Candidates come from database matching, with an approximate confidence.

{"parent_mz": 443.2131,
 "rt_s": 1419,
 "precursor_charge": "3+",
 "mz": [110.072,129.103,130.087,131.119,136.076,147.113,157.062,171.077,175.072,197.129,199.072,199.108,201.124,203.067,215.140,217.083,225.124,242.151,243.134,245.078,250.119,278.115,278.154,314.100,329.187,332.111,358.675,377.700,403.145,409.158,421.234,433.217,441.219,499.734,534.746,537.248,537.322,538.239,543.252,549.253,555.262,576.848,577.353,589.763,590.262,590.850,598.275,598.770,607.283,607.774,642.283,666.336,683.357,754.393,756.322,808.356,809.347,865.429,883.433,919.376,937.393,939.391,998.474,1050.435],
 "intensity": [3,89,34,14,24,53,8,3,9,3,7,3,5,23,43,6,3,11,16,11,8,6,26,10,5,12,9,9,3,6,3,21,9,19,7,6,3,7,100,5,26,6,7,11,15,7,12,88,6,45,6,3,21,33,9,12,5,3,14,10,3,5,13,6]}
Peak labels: y1-H2O 129.10; y1-NH3 130.09; Imm-Y 136.08; y1 147.11; internal SD-CO 175.07; internal Q[+0.9840]S-H2O 199.07; internal SD 203.07; a2 215.14; internal Q[+0.9840]S 217.08; b2-H2O 225.12; b2 243.13; internal DE 245.08; internal NY-CO 250.12; internal NY 278.12; y2 278.15; internal Q[+0.9840]SD-H2O 314.10; internal Q[+0.9840]SD 332.11; y6++ 377.70; internal SDEA 403.15; internal NYM 409.16; y7-H2O++ 433.22; y3 441.22; y8++ 499.73; y4-H2O 537.25; y4-NH3 538.24; y9++ 543.25; y4 555.26; y10-H2O++ 598.77; y10++ 607.77; y5-NH3 666.34; y5 683.36; y6 754.39; y7-H2O 865.43; y7 883.43; y8 998.47
Possible peptides:
1) LQ[+0.9840]SDEAKNYMK, 98%
Mods: deamidation on Q2
Precursor mass error: +3.7 ppm
Intensity explained: 80%
Measured neutral mass: 1326.617 Da
Residues the ladder does not order: none

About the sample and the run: Origin (species): Homo sapiens. Peptides were generated by digestion with trypsin. Fragment ions were generated by HCD.